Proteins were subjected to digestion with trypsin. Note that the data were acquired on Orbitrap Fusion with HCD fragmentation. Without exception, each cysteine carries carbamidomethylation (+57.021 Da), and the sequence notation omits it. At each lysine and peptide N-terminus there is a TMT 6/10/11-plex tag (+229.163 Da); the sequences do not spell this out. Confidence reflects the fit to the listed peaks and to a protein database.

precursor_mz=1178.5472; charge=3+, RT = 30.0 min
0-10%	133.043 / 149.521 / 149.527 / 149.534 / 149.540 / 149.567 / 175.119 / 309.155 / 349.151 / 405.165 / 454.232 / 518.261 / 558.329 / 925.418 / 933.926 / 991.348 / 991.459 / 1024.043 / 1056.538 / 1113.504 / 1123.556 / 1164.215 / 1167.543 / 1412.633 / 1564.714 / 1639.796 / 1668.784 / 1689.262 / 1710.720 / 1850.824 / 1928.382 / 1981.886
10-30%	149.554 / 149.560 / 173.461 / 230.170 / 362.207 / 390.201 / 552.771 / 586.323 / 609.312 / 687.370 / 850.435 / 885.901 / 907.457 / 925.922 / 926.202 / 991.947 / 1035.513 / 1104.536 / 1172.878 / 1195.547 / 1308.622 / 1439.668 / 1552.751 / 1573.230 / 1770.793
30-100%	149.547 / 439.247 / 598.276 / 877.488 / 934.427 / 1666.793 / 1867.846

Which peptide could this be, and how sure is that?
CPVTYGQCLMLNPPNFCEMDGQCKR
Estimated confidence: very high, 99%

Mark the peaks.
133.043,imm. C(cam)
175.119,y1
230.170,tag ion
309.155,int NPP
349.151,int YGQ
362.207,a1
390.201,b1
405.165,int CLM
439.247,y5^2+
518.261,int PVTYG
558.329,a3
586.323,b3
687.370,b4
850.435,b5
877.488,y5
885.901,y12^2+
907.457,b6
925.418,y13-18^2+
925.922,y13-17^2+
934.427,y13^2+
1035.513,b7
1113.504,y16^2+
1123.556,y7
1167.543,a8
1172.878,precursor-17^3+
1195.547,b8
1308.622,b9
1412.633,y9
1439.668,b10
1552.751,b11
1666.793,b12
1770.793,y12
1850.824,y13-17
1867.846,y13
1981.886,y14

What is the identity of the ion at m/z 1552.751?
m/z 1552.751: b11, the first 11 residues (CPVTYGQCLML), charge 1+.